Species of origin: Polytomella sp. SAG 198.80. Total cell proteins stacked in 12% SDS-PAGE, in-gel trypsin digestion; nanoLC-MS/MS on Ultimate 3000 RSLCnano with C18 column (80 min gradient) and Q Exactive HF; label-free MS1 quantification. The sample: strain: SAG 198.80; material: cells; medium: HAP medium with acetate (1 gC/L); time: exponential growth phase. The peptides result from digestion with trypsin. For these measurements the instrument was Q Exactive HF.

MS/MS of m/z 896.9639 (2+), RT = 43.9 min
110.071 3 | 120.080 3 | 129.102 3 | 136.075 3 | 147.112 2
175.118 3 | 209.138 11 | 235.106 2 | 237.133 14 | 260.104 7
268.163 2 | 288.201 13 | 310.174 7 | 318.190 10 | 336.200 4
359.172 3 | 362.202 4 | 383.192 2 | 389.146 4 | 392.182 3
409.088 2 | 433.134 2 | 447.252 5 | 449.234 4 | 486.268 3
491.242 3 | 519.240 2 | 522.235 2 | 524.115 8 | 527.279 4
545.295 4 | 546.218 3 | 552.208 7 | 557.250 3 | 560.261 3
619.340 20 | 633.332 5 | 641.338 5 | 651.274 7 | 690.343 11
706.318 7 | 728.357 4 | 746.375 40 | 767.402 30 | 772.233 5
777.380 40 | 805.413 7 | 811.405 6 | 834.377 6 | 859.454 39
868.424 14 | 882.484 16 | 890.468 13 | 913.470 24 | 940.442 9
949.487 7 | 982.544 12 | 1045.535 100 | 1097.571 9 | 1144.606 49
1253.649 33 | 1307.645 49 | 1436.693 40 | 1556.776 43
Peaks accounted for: [(147.112, "y1 +K"), (310.174, "y2 +Y"), (811.405, "y7"), (940.442, "y8 +E"), (1253.649, "y11 +TVL"), (1556.776, "y14 +VFG"), (237.133, "b2 +HV"), (336.200, "b3 +V"), (641.338, "b6 +FGT"), (982.544, "b9 +VLE"), (129.102, "y1-H2O"), (318.190, "b3-H2O"), (209.138, "a2"), (433.134, "internal EGMD"), (110.071, "H immonium"), (120.080, "F immonium"), (136.075, "Y immonium")]
Peptide: HVVFGTVLEGMDVVYK (99%)
Mods: none | Molecular formula: C83H129N19O23S | Theoretical neutral mass: 1791.9229 Da | Share of listed intensity explained: 21% | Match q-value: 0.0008 | Protein: Peptidyl-prolyl cis-trans isomerase (PPAR00522_LOCUS21053, A0A7S0VMG7)
Likely also present: VC[Carbamidomethyl]VEYVWIGGTGADLR, 2+, precursor 897.94. Ions: y1 175.118, b2 260.104, y2 288.201, b3 359.172, b5 651.274, y8 746.375, y9 859.454, y10 1045.535, y11 1144.606